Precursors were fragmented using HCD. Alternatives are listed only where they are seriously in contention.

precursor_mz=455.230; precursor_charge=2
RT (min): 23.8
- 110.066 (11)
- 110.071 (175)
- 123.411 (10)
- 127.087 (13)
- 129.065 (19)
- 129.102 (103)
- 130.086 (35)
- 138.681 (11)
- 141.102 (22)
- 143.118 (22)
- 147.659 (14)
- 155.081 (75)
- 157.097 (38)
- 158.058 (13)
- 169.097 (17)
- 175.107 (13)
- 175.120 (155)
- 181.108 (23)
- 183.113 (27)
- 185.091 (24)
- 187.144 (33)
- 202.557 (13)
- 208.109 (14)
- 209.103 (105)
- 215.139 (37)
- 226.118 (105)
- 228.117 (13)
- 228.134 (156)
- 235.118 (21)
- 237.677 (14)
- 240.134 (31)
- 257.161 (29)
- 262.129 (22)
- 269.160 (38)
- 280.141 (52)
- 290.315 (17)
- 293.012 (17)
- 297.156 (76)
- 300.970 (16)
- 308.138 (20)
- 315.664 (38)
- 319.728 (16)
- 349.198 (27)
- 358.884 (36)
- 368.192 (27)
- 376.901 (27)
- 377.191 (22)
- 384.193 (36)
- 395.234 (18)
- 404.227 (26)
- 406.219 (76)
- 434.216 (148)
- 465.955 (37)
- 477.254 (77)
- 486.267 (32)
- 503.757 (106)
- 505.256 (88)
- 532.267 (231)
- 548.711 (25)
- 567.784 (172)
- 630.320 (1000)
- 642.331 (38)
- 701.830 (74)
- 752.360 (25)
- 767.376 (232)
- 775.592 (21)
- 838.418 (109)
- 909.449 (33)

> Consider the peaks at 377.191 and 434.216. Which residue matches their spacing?
Observed 57.025, residue mass 57.021, matched to glycine (G).

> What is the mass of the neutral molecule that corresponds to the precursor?
The expression (m/z − 1.00728) × 2 evaluates to 908.445 Da.

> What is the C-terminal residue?
R, arginine.

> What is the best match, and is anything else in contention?
AAHPGVSDR (confidence 0.99)

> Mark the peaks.
175.120 = y1, 630.320 = y6, 315.664 = y6²⁺, 767.376 = y7, 384.193 = y7²⁺, 838.418 = y8, 280.141 = b3, 377.191 = b4, 434.216 = b5, 262.129 = b3-H2O, 349.198 = a4, 406.219 = a5, 909.449 = precursor, 127.087 = internal PG-CO, 129.102 = internal GV-CO, 155.081 = internal PG, 157.097 = internal GV, 181.108 = internal AH-CO, 209.103 = internal AH, 235.118 = internal HP, 110.071 = imm(H)